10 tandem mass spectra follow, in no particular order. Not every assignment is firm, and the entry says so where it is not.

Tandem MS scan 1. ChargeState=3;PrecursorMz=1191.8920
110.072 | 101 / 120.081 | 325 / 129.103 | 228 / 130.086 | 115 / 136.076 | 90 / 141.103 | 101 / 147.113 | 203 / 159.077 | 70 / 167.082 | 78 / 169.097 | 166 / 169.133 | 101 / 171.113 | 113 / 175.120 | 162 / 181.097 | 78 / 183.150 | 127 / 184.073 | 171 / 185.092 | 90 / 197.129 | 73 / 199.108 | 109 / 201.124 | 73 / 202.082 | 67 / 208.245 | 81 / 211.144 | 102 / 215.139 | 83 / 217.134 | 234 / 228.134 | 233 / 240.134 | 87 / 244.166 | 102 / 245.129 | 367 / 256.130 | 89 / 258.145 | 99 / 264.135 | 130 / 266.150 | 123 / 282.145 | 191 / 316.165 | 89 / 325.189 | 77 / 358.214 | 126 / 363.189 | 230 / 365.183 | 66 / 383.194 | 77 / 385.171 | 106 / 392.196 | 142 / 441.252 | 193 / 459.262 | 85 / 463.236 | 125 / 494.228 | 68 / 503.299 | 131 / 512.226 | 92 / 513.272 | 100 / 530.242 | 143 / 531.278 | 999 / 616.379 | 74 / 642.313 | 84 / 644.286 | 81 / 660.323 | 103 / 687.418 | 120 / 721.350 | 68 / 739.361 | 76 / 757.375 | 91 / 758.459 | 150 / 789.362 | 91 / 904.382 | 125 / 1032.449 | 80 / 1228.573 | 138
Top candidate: INPTTTEPFFAPFLTLNSSVS(ph)PVQDEEPASEK at M+1 - 55% or INPTTTEPFFAPFLTLNSS(ph)VSPVQDEEPASEK at M+1 - 15% or INPTTTEPFFAPFLTLNS(ph)SVSPVQDEEPASEK at M+1 - 10%
Positional isomers that this scan does not fully resolve.
Observed mass: 3572.654 Da (M+1 peak)
Labelled peaks (best match):
mz,ion
531.278,y_5
120.081,F immonium
228.134,b_2
363.189,y_3
129.103,y_1-H2O
147.113,y_1
392.196,int(PFF)
1228.573,y_11
358.214,int(PFL)
904.382,y_8
463.236,int(PFFA)
130.086,y_1-NH3
385.171,int(EPAS)
660.323,y_6
513.272,y_5-H2O
258.145,y_2-H2O
789.362,y_7
757.375,b_7
316.165,int(FAP)
256.130,int(PAS)
459.262,int(PFLT)
642.313,y_6-H2O
1032.449,y_9
325.189,b_3
739.361,b_7-H2O

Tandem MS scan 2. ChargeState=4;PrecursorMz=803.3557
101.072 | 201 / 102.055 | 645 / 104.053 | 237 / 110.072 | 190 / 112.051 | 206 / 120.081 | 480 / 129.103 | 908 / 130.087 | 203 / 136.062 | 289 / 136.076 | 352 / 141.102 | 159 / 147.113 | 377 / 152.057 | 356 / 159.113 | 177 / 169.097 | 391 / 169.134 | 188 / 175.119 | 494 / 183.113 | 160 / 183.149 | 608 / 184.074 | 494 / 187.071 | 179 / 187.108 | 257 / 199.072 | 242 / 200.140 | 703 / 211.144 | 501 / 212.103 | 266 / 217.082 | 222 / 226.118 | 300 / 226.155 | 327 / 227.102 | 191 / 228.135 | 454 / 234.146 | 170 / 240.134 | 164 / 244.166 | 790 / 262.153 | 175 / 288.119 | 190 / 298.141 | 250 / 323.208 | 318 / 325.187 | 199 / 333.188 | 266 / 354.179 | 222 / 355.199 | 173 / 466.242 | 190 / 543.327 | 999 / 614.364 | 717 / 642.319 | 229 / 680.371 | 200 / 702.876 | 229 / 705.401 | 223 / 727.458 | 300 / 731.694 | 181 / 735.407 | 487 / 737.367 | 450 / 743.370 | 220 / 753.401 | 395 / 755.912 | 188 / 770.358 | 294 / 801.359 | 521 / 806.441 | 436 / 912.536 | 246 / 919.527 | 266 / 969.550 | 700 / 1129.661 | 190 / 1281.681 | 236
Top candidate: VSEPPKPVETGEMEPQS(ph)DDDAGGFEKEPK at M+1 - 50%
Observed mass: 3209.394 Da (M+1 peak)
Labelled peaks:
mz,ion
129.103,y_1-H2O
244.166,y_2
102.055,E immonium
801.359,y_15-H3PO4^2
735.407,b_7
120.081,F immonium
169.097,b_2-H2O
147.113,y_1
226.155,y_2-H2O
323.208,int(PPK)
187.108,b_2
298.141,b_3-H2O
104.053,M immonium
130.087,y_1-NH3
101.072,Q immonium
288.119,int(ETG)
159.113,a_2
355.199,y_3-H2O

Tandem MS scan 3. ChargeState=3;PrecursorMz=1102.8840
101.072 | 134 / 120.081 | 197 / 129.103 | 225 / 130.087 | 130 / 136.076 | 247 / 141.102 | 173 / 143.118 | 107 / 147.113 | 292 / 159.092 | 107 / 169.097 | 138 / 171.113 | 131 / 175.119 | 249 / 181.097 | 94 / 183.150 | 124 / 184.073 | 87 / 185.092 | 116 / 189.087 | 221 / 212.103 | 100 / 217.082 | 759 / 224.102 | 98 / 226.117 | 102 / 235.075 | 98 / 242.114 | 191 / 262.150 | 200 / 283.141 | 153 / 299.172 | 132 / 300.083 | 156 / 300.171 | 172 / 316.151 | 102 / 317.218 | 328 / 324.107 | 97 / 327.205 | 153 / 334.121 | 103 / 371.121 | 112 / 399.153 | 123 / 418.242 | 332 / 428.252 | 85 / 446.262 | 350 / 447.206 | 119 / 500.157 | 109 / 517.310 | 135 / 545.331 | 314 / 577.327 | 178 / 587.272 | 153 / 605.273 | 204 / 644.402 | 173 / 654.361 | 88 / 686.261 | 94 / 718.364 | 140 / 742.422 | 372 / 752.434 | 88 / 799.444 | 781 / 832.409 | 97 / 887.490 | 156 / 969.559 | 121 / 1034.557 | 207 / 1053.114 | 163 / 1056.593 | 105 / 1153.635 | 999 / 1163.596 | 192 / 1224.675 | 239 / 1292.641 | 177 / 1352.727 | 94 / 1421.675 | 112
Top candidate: IWM(ox)SAINPASFAS(ph)PTLGLQAPSGIGPGAVGVSR at M+1 - 70% or IWM(ox)SAINPAS(ph)FASPTLGLQAPSGIGPGAVGVSR at M+1 - 15% or IWM(ox)SAINPASFASPT(ph)LGLQAPSGIGPGAVGVSR at M+1 - 15%
Positional isomers that this scan does not fully resolve.
Species: Neurospora crassa | Observed mass: 3305.630 Da (M+1 peak)
Labelled peaks (best match):
mz,ion
1153.635,y_13
799.444,y_9
742.422,y_8
418.242,y_4
175.119,y_1
1224.675,y_14
605.273,b_5
262.150,y_2
120.081,F immonium
242.114,int(PSG)
577.327,y_13^2
141.102,int(PA-CO)
300.171,b_2
283.141,int(NPA)
327.205,int(AVGV)
587.272,b_5-H2O
718.364,b_6
169.097,int(PA)
517.310,y_5
101.072,Q immonium
299.172,int(AIN)
171.113,int(LG)
969.559,y_11
447.206,b_3
185.092,int(PS)
159.092,W immonium
143.118,int(LG-CO)
1056.593,y_12
334.121,int(WM(ox))
226.117,int(PGA)
212.103,int(NP)
235.075,int(M(ox)S)
224.102,int(PSG-H2O)
832.409,b_7
1352.727,y_15
654.361,b_6-CH4SO

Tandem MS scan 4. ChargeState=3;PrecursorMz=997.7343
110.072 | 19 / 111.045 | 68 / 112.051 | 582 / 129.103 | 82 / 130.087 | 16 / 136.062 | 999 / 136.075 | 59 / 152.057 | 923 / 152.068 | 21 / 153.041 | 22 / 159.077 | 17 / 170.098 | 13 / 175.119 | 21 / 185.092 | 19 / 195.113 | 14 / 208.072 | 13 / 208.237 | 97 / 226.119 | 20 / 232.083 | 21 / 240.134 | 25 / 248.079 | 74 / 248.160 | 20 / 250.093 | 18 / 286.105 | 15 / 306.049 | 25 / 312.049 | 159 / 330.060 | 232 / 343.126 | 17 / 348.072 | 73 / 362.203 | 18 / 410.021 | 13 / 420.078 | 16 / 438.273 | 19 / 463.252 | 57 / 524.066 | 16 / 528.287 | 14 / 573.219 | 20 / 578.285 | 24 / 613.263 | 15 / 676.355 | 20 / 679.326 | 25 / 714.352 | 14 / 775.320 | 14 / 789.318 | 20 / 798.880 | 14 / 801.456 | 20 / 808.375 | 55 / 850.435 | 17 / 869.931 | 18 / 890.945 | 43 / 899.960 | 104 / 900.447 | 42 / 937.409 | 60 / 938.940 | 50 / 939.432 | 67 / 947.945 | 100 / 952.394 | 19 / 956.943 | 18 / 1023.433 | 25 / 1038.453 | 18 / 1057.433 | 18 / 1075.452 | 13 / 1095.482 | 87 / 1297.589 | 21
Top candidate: EKGNSDSAYAS(ph)ASDTETTGTEETDTNTK at M+1 - 35% or EKGNSDSAYASAS(ph)DTETTGTEETDTNTK at M+1 - 25% or EKGNSDSAYASASDT(ph)ETTGTEETDTNTK at M+1 - 15% or EKGNSDSAYASASDTET(ph)TGTEETDTNTK at M+1 - 10%
Positional isomers that this scan does not fully resolve.
Observed mass: 2990.181 Da (M+1 peak)
Labelled peaks (best match):
mz,ion
1095.482,y_10
129.103,y_1-H2O
937.409,y_8
136.075,Y immonium
463.252,y_4
808.375,y_7
679.326,y_6
240.134,b_2-H2O
1023.433,b_10
578.285,y_5
1297.589,y_12
248.160,y_2
952.394,b_9
1038.453,y_9
362.203,y_3
130.087,y_1-NH3
613.263,b_6-H2O

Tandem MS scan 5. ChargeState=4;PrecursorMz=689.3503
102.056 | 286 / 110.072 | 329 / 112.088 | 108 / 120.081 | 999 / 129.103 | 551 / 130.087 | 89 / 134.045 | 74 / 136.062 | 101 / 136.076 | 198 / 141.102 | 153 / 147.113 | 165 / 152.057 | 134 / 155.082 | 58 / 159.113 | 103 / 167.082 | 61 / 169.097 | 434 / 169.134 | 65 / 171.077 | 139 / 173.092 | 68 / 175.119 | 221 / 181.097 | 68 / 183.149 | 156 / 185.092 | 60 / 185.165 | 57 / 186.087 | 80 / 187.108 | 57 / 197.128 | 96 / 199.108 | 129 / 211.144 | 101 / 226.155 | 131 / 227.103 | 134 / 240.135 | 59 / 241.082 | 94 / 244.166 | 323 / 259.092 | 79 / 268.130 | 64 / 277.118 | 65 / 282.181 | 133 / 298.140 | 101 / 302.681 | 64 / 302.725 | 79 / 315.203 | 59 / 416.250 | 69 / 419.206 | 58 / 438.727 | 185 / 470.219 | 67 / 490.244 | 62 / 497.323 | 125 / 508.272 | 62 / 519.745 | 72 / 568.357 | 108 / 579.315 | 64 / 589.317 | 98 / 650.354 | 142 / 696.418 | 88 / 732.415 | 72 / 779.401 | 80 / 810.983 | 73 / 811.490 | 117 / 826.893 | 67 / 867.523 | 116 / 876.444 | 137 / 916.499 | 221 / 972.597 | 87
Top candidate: VPAHS(ph)PLANAFEELPALPSPHTLHK at M+1 - 20% or TPSPLPTQPSVTTAPPSYQGPGVAFEK - 10%
More than one peptide fits the precursor and some of the fragments.
Observed mass: 2753.372 Da (M+1 peak)
Labelled peaks (best match):
mz,ion
120.081,F immonium
129.103,y_1-H2O
110.072,H immonium
102.056,E immonium
916.499,y_8
147.113,y_1
282.181,int(PLA)
197.128,b_2
130.087,y_1-NH3
519.745,b_10^2
732.415,y_6
169.134,a_2
419.206,int(PSPH)

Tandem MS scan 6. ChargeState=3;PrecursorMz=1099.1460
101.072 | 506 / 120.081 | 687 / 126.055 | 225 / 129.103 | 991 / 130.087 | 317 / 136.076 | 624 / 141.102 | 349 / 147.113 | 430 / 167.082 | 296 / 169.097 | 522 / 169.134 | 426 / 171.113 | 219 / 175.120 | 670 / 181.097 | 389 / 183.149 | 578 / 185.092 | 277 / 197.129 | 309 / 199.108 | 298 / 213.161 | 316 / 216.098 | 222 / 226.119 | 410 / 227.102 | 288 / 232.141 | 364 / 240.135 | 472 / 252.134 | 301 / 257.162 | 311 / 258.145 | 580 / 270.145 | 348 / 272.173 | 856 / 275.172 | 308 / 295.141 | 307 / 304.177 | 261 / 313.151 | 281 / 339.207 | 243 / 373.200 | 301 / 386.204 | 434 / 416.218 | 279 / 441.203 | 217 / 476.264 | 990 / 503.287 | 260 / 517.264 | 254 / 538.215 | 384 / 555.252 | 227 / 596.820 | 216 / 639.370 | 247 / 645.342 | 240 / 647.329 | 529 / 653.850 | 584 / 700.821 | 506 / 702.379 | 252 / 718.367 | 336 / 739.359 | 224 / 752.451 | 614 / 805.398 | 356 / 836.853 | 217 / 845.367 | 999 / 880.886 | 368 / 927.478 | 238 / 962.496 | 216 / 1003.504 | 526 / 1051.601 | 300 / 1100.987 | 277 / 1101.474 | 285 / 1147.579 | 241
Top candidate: RFS(ph)WERPSEQDSSDAPEVDTTYQVEQK at M+1 - 60% or RFSWERPS(ph)EQDSSDAPEVDTTYQVEQK at M+1 - 25%
Positional isomers that this scan does not fully resolve.
Species: Neurospora crassa | Observed mass: 3294.416 Da (M+1 peak)
Labelled peaks (best match):
mz,ion
845.367,b_14-H3PO4^2
129.103,y_1-H2O
120.081,F immonium
136.076,Y immonium
258.145,y_2-NH3
101.072,Q immonium
700.821,b_11-H3PO4^2
386.204,y_3-H2O
147.113,y_1
880.886,b_15-H3PO4^2
130.087,y_1-NH3
257.162,y_2-H2O
275.172,y_2
373.200,b_3-H3PO4
1100.987,b_19-H3PO4^2
304.177,b_2
503.287,y_4

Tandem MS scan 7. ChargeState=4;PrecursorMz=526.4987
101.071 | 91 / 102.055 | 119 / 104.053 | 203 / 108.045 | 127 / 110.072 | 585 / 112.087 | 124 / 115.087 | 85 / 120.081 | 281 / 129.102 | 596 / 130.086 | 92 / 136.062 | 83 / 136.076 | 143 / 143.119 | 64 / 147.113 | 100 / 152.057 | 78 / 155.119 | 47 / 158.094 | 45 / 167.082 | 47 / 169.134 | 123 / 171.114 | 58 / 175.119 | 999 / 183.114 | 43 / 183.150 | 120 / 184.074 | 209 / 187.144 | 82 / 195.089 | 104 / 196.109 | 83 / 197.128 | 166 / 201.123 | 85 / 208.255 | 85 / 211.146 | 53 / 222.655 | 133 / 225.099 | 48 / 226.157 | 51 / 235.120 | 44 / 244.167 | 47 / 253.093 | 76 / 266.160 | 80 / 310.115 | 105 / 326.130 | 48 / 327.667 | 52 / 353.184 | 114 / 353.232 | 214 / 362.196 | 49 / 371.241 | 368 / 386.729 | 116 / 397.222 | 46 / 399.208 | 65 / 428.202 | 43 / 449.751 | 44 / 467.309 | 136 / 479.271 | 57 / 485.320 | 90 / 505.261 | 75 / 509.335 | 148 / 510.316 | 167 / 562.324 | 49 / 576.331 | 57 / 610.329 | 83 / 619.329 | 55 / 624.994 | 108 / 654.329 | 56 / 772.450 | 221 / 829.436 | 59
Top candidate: MPTRTES(ph)PLSEFSDLRR at M+1 - 45% or MPTRT(ph)ESPLSEFSDLRR at M+1 - 5%
Positional isomers that this scan does not fully resolve.
Observed mass: 2101.966 Da (M+1 peak)
Labelled peaks (best match):
mz,ion
175.119,y_1
120.081,F immonium
104.053,M immonium
222.655,y_3^2
112.087,R-NH3 immonium
102.055,E immonium
610.329,y_10^2
505.261,y_8^2
397.222,y_6^2
158.094,y_1-NH3
235.120,b_4-NH3^2

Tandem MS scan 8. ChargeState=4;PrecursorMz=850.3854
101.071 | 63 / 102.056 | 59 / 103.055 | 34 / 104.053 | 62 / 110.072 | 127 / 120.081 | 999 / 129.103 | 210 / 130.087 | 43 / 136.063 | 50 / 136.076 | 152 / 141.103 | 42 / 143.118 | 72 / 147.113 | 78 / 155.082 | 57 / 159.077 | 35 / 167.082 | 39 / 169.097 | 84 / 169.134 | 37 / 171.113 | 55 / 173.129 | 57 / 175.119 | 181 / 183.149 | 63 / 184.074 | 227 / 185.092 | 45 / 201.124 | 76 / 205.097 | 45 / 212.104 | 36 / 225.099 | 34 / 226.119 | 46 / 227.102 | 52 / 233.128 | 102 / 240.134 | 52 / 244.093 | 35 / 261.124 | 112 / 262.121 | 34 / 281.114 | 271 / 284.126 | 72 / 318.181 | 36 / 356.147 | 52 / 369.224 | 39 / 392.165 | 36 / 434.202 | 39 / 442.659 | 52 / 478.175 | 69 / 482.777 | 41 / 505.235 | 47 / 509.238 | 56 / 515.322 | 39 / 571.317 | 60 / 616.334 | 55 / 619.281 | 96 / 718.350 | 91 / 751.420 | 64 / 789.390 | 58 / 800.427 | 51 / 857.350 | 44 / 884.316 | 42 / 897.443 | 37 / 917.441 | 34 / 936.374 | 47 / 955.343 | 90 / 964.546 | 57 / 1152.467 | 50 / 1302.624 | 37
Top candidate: RGSMS(ph)GNNAPYMVASPVSHASALNQAVNAGSDR at M+2 - 45% or RGS(ph)MSGNNAPYMVASPVSHASALNQAVNAGSDR at M+2 - 45%
Positional isomers that this scan does not fully resolve.
Species: Neurospora crassa | Observed mass: 3397.512 Da (M+2 peak)
Labelled peaks (best match):
mz,ion
175.119,y_1
136.076,Y immonium
110.072,H immonium
619.281,y_6
718.350,y_7
955.343,b_9
478.175,b_9^2
101.071,Q immonium
104.053,M immonium
789.390,y_8
442.659,b_8^2
505.235,y_5
884.316,b_8
434.202,y_4
897.443,y_18^2
1302.624,y_13
392.165,int(PYM)
917.441,y_9

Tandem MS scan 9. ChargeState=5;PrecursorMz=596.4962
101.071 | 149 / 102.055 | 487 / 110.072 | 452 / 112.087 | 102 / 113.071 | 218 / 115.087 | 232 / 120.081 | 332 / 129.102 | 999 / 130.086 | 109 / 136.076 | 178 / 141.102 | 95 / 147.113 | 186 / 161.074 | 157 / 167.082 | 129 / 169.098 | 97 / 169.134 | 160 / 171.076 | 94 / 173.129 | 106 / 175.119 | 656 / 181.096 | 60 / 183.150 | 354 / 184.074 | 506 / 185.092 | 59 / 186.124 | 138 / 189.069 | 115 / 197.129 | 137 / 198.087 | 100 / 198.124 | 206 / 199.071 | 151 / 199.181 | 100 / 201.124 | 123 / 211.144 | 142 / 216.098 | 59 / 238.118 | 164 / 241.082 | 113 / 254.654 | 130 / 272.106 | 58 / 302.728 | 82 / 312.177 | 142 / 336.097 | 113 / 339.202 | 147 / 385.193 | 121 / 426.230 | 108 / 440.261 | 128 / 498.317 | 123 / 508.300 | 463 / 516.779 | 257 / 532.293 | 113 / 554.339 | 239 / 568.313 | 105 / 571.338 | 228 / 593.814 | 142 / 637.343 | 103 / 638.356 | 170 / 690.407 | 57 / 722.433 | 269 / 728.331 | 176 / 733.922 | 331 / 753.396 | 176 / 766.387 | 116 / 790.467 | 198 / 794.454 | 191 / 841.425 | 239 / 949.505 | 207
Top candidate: LGHSEFGLPIQSAAPSTPGT(ph)PVDSTFKR at M+1 - 75%
Observed mass: 2977.445 Da (M+1 peak)
Labelled peaks:
mz,ion
175.119,y_1
102.055,E immonium
110.072,H immonium
120.081,F immonium
516.779,y_9-H3PO4^2
841.425,b_8
949.505,y_8
753.396,y_6
728.331,b_7
638.356,y_5
101.071,Q immonium
339.202,int(PIQ)
593.814,y_11-H3PO4^2
336.097,int(PGT(ph))
112.087,R-NH3 immonium

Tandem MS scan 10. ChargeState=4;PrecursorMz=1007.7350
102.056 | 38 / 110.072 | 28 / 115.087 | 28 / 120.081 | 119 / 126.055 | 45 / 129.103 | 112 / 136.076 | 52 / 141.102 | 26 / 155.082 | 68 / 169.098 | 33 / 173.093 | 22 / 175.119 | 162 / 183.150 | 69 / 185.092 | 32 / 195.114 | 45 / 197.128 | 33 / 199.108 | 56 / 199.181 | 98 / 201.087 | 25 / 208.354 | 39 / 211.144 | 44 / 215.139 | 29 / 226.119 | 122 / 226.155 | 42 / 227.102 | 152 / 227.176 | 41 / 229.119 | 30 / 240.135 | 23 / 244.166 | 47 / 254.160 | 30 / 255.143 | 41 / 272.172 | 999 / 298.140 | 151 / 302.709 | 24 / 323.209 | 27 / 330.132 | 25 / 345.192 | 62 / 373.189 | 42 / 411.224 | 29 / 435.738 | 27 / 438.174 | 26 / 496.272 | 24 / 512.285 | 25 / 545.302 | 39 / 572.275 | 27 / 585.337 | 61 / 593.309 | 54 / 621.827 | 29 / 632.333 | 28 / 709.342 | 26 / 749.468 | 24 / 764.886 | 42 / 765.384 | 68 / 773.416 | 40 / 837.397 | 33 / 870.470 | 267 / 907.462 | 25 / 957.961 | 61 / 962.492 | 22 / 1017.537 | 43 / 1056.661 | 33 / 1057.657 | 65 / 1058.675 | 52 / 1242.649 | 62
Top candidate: EIKEDKTSEPESEPSPLPEAIT(ph)PEAPGAFPSTPAIER at M+1 - 25% or EIKEDKTSEPESEPS(ph)PLPEAITPEAPGAFPSTPAIER at M+1 - 20% or EIKEDKTSEPES(ph)EPSPLPEAITPEAPGAFPSTPAIER at M+1 - 5%
Positional isomers that this scan does not fully resolve.
Observed mass: 4026.911 Da (M+1 peak)
Labelled peaks (best match):
mz,ion
870.470,y_8
175.119,y_1
298.140,int(PEA)
226.119,int(APG)
120.081,F immonium
1242.649,y_12
585.337,y_5
1017.537,y_9
373.189,int(PGAF)
773.416,y_7
102.056,a_1
215.139,a_2
621.827,y_12^2
411.224,int(LPEA)
435.738,y_8^2

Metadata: The sample was prepared from Neurospora crassa. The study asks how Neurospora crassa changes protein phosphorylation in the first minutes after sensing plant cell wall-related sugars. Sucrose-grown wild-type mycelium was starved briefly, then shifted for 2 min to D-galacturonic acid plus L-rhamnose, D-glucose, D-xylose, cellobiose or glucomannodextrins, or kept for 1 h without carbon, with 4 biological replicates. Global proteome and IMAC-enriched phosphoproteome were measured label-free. Digestion protease: trypsin. MS instrument: Q Exactive.